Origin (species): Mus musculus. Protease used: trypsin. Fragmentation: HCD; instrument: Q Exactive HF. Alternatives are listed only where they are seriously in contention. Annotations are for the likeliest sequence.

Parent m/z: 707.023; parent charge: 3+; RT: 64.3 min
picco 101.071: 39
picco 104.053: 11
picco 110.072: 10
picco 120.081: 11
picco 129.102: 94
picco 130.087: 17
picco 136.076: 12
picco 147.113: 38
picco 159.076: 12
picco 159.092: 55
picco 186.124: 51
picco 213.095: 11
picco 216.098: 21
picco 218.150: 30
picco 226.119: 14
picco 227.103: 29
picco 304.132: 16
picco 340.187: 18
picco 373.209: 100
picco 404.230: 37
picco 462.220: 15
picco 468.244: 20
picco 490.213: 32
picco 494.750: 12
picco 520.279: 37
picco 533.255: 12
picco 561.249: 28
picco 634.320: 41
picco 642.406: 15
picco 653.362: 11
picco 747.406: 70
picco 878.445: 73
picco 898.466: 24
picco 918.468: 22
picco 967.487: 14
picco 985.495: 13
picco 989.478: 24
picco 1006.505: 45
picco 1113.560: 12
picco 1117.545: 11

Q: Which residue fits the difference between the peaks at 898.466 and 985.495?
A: The separation is 87.029, consistent with serine (S) at residue mass 87.032.

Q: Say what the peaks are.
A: y1 +K (147.113), y3 +PE (373.209), y4 +F (520.279), y5 +N (634.320), y6 +L (747.406), y7 +M (878.445), y8 +Q (1006.505), b2 +GK (186.124), b6 (653.362), b9 +SSA (898.466), b10 +S (985.495), b11 +Q (1113.560), y1-H2O (129.102), y1-NH3 (130.087), y8-NH3 (989.478), y8-H2O++ (494.750), y9-NH3 (1117.545), int SA (159.076), int QS (216.098), int PE (227.103), int PEL (340.187), int PELQ (468.244), Q immonium (101.071), M immonium (104.053), F immonium (120.081)

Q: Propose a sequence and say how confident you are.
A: GKPELQSSASQQMLNFPEK (prob. 99%)